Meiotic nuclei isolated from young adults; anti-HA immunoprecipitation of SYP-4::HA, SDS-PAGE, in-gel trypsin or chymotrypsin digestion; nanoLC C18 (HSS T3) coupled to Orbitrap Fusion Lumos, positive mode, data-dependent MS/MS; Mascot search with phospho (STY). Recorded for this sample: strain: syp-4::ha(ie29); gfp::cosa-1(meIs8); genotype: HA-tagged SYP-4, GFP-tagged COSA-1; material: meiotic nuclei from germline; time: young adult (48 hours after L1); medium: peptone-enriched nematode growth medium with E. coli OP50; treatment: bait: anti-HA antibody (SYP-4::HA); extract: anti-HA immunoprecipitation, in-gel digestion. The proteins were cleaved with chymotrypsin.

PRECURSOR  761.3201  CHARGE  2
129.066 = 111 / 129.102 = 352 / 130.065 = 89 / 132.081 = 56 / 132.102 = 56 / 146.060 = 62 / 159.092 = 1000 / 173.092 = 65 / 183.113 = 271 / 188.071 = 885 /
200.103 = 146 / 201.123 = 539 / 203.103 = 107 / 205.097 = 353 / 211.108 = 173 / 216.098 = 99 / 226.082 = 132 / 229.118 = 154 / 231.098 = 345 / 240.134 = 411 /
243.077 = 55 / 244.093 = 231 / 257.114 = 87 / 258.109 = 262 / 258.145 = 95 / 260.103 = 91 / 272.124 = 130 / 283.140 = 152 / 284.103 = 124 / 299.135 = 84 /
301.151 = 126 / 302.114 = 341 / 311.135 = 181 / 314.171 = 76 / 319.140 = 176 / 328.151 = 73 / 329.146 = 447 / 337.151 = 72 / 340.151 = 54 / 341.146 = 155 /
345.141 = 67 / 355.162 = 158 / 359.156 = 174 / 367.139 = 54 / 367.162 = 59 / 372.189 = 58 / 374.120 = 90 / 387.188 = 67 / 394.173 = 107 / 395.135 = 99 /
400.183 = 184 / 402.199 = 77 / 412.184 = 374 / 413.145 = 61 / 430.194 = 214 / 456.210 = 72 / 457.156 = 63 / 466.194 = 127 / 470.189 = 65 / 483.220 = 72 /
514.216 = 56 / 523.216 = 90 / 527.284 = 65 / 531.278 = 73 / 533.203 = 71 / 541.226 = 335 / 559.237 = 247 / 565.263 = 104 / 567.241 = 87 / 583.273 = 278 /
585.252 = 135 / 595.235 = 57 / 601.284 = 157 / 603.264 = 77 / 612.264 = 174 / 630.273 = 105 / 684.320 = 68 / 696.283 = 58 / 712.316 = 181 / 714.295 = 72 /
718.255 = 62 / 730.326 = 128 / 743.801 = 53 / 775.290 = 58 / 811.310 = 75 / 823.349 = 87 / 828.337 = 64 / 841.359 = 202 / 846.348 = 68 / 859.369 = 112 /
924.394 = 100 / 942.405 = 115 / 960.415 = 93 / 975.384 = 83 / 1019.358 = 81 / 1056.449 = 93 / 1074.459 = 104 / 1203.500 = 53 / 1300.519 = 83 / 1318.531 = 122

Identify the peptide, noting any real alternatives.
1. EVEKDEETNENW (very high, 99%)

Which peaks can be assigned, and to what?
205.097 y1
319.140 y2
229.118 b2
601.284 b5
730.326 b6
859.369 b7
960.415 b8
1074.459 b9
1203.500 b10
302.114 y2-NH3
775.290 y6-NH3
1019.358 y8-NH3
211.108 b2-H2O
340.151 b3-H2O
583.273 b5-H2O
712.316 b6-H2O
841.359 b7-H2O
942.405 b8-H2O
1056.449 b9-H2O
1300.519 b11-NH3
201.123 a2
345.141 int ETN
374.120 int DEE
159.092 imm. W

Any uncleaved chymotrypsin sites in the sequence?
No site was missed.

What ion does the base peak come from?
For m/z 159.092, the assignment is imm. W: the immonium ion of tryptophan.

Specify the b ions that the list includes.
b2, b5, b6, b7, b8, b9 and b10.

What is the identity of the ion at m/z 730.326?
The annotation at m/z 730.326 is b6, which stands for the first 6 residues (EVEKDE), charge 1+.